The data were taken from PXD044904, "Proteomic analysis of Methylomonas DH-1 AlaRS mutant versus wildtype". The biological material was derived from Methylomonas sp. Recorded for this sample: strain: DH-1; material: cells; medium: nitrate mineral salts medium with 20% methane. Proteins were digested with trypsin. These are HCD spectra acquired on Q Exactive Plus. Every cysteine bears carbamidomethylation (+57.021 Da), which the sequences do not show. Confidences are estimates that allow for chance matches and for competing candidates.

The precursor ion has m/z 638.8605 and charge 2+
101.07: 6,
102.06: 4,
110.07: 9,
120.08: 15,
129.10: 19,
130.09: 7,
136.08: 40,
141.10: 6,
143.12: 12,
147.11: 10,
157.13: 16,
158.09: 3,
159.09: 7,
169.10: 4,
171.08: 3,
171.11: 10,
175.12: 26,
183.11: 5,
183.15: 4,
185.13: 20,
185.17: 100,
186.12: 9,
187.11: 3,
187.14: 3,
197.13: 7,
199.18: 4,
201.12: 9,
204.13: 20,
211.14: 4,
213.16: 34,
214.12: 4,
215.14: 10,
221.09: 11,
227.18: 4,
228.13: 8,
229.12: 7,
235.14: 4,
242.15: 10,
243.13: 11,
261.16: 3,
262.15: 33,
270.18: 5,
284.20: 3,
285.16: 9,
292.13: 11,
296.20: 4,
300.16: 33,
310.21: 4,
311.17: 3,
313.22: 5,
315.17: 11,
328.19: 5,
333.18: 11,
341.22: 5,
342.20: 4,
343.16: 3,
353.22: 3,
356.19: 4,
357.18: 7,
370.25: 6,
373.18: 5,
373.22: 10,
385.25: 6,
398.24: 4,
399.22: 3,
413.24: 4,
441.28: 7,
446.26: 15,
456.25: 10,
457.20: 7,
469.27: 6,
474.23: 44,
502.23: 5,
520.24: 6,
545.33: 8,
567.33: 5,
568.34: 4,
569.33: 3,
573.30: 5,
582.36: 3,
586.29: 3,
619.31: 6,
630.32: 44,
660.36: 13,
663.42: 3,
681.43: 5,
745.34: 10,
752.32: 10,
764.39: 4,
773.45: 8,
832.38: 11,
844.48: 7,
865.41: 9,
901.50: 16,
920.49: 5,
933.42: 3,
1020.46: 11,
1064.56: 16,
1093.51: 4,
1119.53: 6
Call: IVYGALDVIEGK (near certain)
Modifications: none
Monoisotopic mass: 1275.7075 Da
Explained intensity: 42%
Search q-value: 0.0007
Assignments: 102.06 [Imm-E], 129.10 [y1-18], 130.09 [y1-17], 136.08 [Imm-Y], 147.11 [y1], 185.17 [a2], 186.12 [y2-18], 187.11 [y2-17], 204.13 [y2], 213.16 [b2], 242.15 [int GAL], 292.13 [int YGA], 300.16 [int ALD], 315.17 [y3-18], 328.19 [int LDV], 333.18 [y3], 342.20 [int VIE], 357.18 [int GALD], 399.22 [int ALDV], 446.26 [y4], 545.33 [y5], 660.36 [y6], 773.45 [y7], 844.48 [y8], 901.50 [y9], 1064.56 [y10]